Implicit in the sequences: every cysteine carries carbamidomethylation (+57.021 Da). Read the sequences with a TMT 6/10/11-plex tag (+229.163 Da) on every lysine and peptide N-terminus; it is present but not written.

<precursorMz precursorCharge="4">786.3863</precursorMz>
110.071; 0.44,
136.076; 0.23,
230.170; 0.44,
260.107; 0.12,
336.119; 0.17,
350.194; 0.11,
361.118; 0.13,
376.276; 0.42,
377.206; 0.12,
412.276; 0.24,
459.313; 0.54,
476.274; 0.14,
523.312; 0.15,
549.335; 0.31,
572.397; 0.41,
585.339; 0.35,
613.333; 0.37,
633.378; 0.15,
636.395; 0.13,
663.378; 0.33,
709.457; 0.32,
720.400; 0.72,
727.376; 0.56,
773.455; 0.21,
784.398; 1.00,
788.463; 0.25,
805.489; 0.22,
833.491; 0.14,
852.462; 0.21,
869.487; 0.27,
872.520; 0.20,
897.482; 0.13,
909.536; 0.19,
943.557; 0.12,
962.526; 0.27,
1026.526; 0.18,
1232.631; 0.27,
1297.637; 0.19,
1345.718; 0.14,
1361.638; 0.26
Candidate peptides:
1. M[Oxidation]VHNGIEYGDMQLICEAYHLM[Oxidation]K 0.99
Modifications: oxidation on M1 and oxidation on M21
Molecular formula: C131[13C]8H218N32[15N]2O40S4
Calculated mass: 3141.5162 Da
Precursor error: -0.0 ppm
Intensity explained: 89%
Backbone bonds with an ion: 12 of 21
From protein: 6-phosphogluconate dehydrogenase, decarboxylating (PGD, P52209)
Observed mass: 3141.516 Da
Stretches of unproven order: Y8-D10, M11-Y18
What each peak is: 376.276 is y1, 523.312 is y2, 636.395 is y3, 773.455 is y4, 377.206 is b1, 476.274 is b2, 613.333 is b3, 727.376 is b4, 784.398 is b5, 897.482 is b6, 1026.526 is b7, 1361.638 is b10, 459.313 is y2-CH4SO, 572.397 is y3-CH4SO, 709.457 is y4-CH4SO, 872.520 is y5-CH4SO, 943.557 is y6-CH4SO, 1232.631 is y8-CH4SO, 1345.718 is y9-CH4SO, 412.276 is b2-CH4SO, 549.335 is b3-CH4SO, 663.378 is b4-CH4SO, 720.400 is b5-CH4SO, 962.526 is b7-CH4SO, 1297.637 is b10-CH4SO, 585.339 is a3, 869.487 is a6, 260.107 is internal MQ, 336.119 is internal YGD, 361.118 is internal CEA, 110.071 is H immonium, 136.076 is Y immonium, 230.170 is intact tag

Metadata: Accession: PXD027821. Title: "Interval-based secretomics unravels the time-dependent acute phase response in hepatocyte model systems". Derived from Homo sapiens. The study measures time-resolved protein secretion of the hepatocyte cell lines HepG2 and HepaRG after acute-phase stimulation with IL1b or IL6, using short serum-free collection windows over several days. It also tests ADAM and matrix metalloprotease inhibitors, such as TAPI-0, for their effect on cell surface shedding. Samples were multiplexed with TMT labels. Experimental condition: material: secretome (cell culture supernatant). Digestion protease: trypsin. The instrument used was Q Exactive.